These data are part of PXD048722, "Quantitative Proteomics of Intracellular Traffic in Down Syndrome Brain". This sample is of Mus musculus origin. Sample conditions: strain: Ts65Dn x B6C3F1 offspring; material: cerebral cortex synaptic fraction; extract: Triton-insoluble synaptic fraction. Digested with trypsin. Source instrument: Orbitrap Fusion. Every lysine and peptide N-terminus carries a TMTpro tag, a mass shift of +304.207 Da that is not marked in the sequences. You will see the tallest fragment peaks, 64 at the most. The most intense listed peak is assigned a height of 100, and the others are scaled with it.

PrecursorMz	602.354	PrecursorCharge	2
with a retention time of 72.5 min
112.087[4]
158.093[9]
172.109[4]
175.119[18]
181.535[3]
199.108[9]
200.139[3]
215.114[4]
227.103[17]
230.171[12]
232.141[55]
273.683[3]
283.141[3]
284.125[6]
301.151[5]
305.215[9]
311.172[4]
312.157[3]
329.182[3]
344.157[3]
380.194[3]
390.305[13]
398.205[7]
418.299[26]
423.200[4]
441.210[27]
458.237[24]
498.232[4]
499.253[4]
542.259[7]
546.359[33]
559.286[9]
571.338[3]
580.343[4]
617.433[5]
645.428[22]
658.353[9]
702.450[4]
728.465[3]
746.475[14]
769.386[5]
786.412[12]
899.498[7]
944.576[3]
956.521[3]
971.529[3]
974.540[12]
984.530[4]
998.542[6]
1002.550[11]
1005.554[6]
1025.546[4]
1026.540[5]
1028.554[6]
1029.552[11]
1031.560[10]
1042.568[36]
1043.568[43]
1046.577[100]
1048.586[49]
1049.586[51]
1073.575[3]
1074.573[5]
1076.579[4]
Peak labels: {"y1 +R": 175.119, "y2 +G": 232.141, "y4 +PE": 458.237, "y5 +T": 559.286, "y6 +V": 658.353, "y7 +Q": 786.412, "b1 +L": 418.299, "b2 +Q": 546.359, "b3 +V": 645.428, "b4 +T": 746.475, "y1-NH3": 158.093, "y2-NH3": 215.114, "y3-NH3": 344.157, "y4-NH3": 441.210, "y5-NH3": 542.259, "y7-NH3": 769.386, "b4-H2O": 728.465, "a1": 390.305, "a3": 617.433, "PEG internal": 284.125, "QVT-H2O internal": 311.172, "QVT internal": 329.182, "imm. R-NH3": 112.087, "tag ion": 305.215}
Proposed peptide: LQVTPEGR - 99%
Modifications: only the fixed ones | Molecular formula: C46[13C]7H91N13[15N]2O16 | Share of listed intensity explained: 41% | Precursor neutral mass: 1202.693 Da | Order not shown by the fragments: P5-E6